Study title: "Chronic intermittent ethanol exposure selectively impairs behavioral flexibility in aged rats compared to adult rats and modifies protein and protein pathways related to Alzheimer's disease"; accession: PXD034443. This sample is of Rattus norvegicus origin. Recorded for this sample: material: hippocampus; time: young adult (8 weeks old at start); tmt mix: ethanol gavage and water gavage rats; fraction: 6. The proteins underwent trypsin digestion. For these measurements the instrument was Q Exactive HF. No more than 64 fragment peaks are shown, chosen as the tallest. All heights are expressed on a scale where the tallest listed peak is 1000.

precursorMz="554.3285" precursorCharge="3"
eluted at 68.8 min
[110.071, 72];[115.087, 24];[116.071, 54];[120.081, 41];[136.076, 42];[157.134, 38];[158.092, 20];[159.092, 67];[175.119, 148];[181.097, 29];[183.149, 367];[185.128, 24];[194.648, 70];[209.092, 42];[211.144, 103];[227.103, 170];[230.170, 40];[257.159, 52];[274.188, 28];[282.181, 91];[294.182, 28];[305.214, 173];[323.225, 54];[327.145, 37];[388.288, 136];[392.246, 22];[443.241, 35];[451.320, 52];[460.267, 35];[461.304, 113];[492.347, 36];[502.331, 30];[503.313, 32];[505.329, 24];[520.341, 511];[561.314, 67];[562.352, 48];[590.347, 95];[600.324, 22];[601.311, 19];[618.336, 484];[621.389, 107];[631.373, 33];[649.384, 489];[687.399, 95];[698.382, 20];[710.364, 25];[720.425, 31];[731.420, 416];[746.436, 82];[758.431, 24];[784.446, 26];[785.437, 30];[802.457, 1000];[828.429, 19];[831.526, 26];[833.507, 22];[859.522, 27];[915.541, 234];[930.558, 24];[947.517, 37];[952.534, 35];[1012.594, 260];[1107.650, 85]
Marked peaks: 157.134: int. IA-CO; 158.092: y(1)-NH3; 159.092: W immonium; 175.119: y(1); 183.149: int. PI-CO; 185.128: int. IA; 209.092: int. EP-H2O; 211.144: int. PI; 227.103: int. EP; 257.159: y(2)-NH3; 274.188: y(2); 282.181: int. PIA; 305.214: tag ion; 443.241: y(3)-NH3; 460.267: y(3); 492.347: a(2); 502.331: b(2)-H2O; 503.313: b(2)-NH3; 520.341: b(2); 561.314: y(4); 562.352: int. K(tmtpro)E; 600.324: y(5)-H2O; 601.311: y(5)-NH3; 618.336: y(5); 621.389: a(3); 631.373: b(3)-H2O; 649.384: b(3); 731.420: y(6); 746.436: b(4); 784.446: y(7)-H2O; 785.437: y(7)-NH3; 802.457: y(7); 831.526: a(5); 859.522: b(5); 915.541: y(8); 930.558: b(6); 1012.594: y(9)
Proposed peptide: SK(tmtpro)EPIALGTWVR
P(correct): 99%
Mods: a TMTpro tag on K2
Calculated monoisotopic mass: 1659.9633 Da
Bond coverage: 10 of 11
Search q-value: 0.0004
Protein match: Agrin (Agrn, P25304)
Organism: Rattus norvegicus
Residues whose order the peaks leave open: S1-K2